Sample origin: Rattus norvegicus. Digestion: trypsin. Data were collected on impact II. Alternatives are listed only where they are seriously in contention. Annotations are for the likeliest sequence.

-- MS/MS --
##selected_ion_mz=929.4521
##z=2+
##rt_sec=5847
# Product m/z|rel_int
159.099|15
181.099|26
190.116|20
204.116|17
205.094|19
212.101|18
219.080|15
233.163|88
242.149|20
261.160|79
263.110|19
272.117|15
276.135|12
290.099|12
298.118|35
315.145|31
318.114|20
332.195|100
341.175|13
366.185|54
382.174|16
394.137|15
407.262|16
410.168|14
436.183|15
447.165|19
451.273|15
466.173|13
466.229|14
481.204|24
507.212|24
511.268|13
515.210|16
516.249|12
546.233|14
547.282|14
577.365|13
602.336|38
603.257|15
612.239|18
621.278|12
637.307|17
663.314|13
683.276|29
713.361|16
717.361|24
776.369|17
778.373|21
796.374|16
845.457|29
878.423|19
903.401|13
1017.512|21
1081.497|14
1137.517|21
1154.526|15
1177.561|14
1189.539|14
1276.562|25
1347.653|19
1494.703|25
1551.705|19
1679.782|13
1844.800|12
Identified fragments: 298.118 -> b2-NH3, 315.145 -> b2, 407.262 -> y3, 577.365 -> y5, 603.257 -> b5-NH3
Top candidate: WQFASDGGDIGFGIFLK
Match confidence: 60%
Precursor neutral mass: 1856.890 Da